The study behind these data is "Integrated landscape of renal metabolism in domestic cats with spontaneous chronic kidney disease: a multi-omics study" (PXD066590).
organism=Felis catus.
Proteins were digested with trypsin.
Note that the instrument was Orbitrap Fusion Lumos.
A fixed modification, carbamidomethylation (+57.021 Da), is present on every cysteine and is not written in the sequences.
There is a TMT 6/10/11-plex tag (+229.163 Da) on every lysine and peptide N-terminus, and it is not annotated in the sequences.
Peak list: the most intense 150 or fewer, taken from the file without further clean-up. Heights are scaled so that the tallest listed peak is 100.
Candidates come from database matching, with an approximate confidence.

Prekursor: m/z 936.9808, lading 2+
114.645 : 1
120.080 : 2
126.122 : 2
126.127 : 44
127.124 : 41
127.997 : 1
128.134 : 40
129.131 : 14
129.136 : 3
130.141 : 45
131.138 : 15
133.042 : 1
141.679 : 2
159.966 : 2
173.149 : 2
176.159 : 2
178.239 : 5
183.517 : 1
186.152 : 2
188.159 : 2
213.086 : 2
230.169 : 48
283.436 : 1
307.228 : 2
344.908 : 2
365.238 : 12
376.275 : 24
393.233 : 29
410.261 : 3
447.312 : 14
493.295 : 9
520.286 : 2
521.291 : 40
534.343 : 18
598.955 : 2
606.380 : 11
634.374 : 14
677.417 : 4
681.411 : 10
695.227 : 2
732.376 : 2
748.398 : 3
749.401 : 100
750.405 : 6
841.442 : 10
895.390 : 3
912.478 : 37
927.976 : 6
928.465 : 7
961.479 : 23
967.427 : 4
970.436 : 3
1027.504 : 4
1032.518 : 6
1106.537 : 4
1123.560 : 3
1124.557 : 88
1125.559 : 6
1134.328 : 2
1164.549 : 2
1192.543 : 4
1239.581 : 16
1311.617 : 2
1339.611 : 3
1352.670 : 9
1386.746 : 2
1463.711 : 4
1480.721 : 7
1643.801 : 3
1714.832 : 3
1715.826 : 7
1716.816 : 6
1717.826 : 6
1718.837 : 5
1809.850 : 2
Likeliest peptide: YQIDPDACFSAK
Reliability: very high
Close rivals: none found
Modifications: only the fixed ones
Intensity explained: 90%
Bond coverage: 11 of 11
From protein: Non-selective voltage-gated ion channel VDAC1 (VDAC2, A0ABI8A0Q6)
Location: 301-312
Protein's organism: Felis catus
Precursor neutral mass: 1871.947 Da
Residues whose order the peaks leave open: none
Fragment assignments:
749.40: b4
1124.56: y8
230.17: whole tag
130.14: reporter ion
126.13: reporter ion
127.12: reporter ion
128.13: reporter ion
521.29: b2
912.48: y6
393.23: b1
376.28: y1
961.48: b6
534.34: y3
1239.58: y9
131.14: reporter ion
129.13: reporter ion
634.37: b3
447.31: y2
365.24: a1
606.38: a3
841.44: y5
681.41: y4
1352.67: y10
493.30: a2
928.47: prec-17^2
1480.72: y11
927.98: prec-18^2
750.41: b4 M+1
1032.52: b7
1125.56: y8 M+1
1463.71: y11-17
1027.50: y7
1192.54: b8
1106.54: y8-18
129.14: reporter ion
1339.61: b9
732.38: b4-17
213.09: internal DP
126.12: reporter ion
1311.62: a9
1164.55: a8
120.08: F immonium
133.04: C(cam) immonium